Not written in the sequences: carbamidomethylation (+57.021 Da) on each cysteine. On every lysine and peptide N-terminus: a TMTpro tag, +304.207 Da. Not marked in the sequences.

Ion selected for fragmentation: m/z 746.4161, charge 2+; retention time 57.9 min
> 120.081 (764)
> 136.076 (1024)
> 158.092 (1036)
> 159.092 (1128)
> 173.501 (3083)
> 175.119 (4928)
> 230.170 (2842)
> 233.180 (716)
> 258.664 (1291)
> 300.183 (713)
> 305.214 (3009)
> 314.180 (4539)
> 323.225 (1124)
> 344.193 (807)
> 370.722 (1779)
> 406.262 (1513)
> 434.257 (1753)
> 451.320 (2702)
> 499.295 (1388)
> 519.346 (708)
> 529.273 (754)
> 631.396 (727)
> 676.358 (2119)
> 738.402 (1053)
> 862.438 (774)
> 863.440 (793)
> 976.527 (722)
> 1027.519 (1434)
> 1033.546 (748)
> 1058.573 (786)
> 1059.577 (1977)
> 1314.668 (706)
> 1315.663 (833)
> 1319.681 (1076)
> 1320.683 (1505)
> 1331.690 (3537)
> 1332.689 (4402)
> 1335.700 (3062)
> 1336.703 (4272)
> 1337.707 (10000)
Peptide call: ENQWLGVSVR (very likely, 90%)
PTMs: only the fixed ones | Formula: C60[13C]7H107N17[15N]2O19 | Theoretical neutral mass: 1490.8166 Da | Precursor error: +0.7 ppm | Bonds covered: 4 of 9 | Source protein: Integrin alpha-7 (Itga7, Q63258) | Protein's organism: Rattus norvegicus | Precursor neutral mass: 1490.818 Da | Stretches of unproven order: N2-Q3, L5-V9
Assignments:
mz,ion
175.119,y1
305.214,whole tag
676.358,b3
434.257,b1
406.262,a1
499.295,y5-H2O
159.092,imm. W
158.092,y1-NH3
344.193,y3-NH3
863.440,b4 isotope
1058.573,y9
862.438,b4

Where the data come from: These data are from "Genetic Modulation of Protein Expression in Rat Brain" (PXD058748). The sample is from Rattus norvegicus. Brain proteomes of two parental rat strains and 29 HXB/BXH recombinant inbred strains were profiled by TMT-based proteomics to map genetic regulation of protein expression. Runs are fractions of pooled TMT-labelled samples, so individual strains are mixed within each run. Recorded for this sample: material: whole brain. Digestion protease: trypsin. Precursors were fragmented using HCD; instrument: Orbitrap Fusion.